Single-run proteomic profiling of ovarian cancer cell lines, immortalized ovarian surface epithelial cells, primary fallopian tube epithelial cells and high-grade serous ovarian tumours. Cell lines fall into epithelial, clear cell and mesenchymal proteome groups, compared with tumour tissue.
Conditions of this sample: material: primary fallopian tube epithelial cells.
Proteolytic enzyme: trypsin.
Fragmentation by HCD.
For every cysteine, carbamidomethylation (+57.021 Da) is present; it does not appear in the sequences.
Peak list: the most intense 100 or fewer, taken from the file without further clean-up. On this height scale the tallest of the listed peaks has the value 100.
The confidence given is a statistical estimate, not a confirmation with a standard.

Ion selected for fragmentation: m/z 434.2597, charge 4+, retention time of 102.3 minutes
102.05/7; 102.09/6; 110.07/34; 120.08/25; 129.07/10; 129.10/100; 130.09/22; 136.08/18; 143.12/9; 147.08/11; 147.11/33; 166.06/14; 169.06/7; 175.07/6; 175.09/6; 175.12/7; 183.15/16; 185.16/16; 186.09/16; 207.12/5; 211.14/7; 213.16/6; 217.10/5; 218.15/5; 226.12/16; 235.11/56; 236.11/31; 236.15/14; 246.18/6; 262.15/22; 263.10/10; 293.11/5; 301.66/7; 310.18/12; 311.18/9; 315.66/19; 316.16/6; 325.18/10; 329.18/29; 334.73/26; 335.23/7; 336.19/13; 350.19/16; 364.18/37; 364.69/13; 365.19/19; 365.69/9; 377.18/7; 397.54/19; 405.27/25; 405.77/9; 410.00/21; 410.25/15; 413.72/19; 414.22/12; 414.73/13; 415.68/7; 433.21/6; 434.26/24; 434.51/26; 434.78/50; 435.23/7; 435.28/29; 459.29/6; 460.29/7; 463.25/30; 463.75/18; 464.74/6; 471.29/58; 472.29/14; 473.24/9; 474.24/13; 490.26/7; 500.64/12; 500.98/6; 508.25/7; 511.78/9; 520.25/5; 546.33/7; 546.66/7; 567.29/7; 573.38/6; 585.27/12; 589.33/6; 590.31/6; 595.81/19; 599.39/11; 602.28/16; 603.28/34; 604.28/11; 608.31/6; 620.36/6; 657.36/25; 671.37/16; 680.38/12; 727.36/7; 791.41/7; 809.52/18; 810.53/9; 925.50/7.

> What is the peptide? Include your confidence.
- PHLANGHVVPIKPQVK: 0.99

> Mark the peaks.
y1-H2O (129.10) | y4 (471.29) | b7²⁺ (364.18) | H immonium (110.07) | y1 (147.11) | b9²⁺ (463.25) | precursor⁴⁺ isotope (434.51) | y7²⁺ (405.27) | precursor⁴⁺ (434.26) | y1-NH3 (130.09) | y15⁴⁺ (410.00) | b8²⁺ (413.72) | b9²⁺ isotope (463.75) | y7 (809.52) | y15⁴⁺ isotope (410.25) | y4²⁺ (236.15) | y4 isotope (472.29) | b7²⁺ isotope (364.69) | y14³⁺ (500.64) | b8²⁺ isotope (414.22) | y5 (599.39) | int(PQV) (325.18) | y7²⁺ isotope (405.77) | y7 isotope (810.53) | b10²⁺ (511.78) | y15³⁺ isotope (546.66) | b9 (925.50) | y15³⁺ (546.33) | b7 (727.36) | y2 (246.18) | b6 (590.31) | y14³⁺ isotope (500.98) | a2 (207.12)